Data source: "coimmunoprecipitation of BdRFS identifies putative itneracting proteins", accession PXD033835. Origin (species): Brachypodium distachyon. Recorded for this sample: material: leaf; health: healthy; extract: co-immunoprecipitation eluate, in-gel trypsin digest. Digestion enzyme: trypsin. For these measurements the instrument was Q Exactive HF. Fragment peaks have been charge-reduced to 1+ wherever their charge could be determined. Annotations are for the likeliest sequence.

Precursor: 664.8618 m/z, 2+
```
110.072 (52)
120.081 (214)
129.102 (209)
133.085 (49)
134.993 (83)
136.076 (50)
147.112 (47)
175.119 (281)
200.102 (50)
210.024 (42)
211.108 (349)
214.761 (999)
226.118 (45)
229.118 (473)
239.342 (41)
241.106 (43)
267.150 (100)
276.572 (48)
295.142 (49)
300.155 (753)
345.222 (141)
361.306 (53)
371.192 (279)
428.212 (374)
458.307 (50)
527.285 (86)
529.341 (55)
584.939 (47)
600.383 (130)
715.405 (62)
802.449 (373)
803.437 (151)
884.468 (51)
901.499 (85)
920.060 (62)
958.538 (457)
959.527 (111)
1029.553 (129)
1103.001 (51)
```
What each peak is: y1 +R (175.119), y3 +AV (345.222), y4 +I (458.307), y5 +A (529.341), y6 +A (600.383), y7 +D (715.405), y8 +S (802.449), y9 +V (901.499), y10 +G (958.538), y11 +A (1029.553), b2 +[Acetyl]-SV (229.118), b3 +A (300.155), b4 +A (371.192), b5 +G (428.212), b6 +V (527.285), y9-17 (884.468), b2-18 (211.108), internal AAG (200.102)
Sequence: [Acetyl]-SVAAGVSDAAIAVR
Conf.: 0.99
PTMs: acetylation on the N-terminus; Formula: C56H97N17O20; Theoretical neutral mass: 1327.7096 Da; Error: -0.4 ppm; Share of listed intensity explained: 62%; Bonds covered: 11 of 13; Taxon: Brachypodium distachyon